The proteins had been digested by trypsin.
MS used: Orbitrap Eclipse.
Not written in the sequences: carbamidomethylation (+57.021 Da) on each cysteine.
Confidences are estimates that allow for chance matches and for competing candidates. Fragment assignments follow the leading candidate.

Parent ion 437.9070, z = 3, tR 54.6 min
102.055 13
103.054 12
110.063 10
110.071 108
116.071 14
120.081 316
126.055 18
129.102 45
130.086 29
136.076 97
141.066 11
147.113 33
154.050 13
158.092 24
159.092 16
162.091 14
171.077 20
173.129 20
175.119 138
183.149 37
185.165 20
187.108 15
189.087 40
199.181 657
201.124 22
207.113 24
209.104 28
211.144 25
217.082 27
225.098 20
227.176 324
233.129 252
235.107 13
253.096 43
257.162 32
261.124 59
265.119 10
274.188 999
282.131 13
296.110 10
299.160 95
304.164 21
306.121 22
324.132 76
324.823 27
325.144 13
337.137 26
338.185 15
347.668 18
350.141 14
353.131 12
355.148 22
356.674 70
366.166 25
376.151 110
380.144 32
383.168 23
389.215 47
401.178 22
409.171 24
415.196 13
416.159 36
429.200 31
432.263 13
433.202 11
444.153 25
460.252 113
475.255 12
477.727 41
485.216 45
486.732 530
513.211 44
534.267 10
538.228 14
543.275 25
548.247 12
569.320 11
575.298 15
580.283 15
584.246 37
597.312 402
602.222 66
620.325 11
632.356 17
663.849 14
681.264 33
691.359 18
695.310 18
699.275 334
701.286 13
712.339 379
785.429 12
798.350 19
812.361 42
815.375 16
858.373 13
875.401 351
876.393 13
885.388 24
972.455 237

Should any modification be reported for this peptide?
Negative.

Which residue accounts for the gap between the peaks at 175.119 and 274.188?
The spacing comes out at 99.069. That corresponds to valine (V), residue mass 99.068.

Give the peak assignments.
175.119	y1
274.188	y2
389.215	y3
460.252	y4
597.312	y5
299.160	y5²⁺
712.339	y6
356.674	y6²⁺
875.401	y7
972.455	y8
486.732	y8²⁺
324.823	y8³⁺
543.275	y9²⁺
227.176	b2
158.092	y1-NH3
257.162	y2-NH3
580.283	y5-NH3
695.310	y6-NH3
347.668	y6-H2O²⁺
858.373	y7-NH3
429.200	y7-H2O²⁺
477.727	y8-H2O²⁺
534.267	y9-H2O²⁺
199.181	a2
183.149	internal-IP-CO
209.104	internal-HA
211.144	internal-IP
225.098	internal-DH-CO
233.129	internal-PY-CO
253.096	internal-DH
261.124	internal-PY
324.132	internal-DHA
376.151	internal-PYD
416.159	internal-YDH
513.211	internal-PYDH
584.246	internal-PYDHA
699.275	internal-PYDHAD
110.071	immonium H
136.076	immonium Y

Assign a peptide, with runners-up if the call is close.
LLIPYDHADVR (prob. 0.99)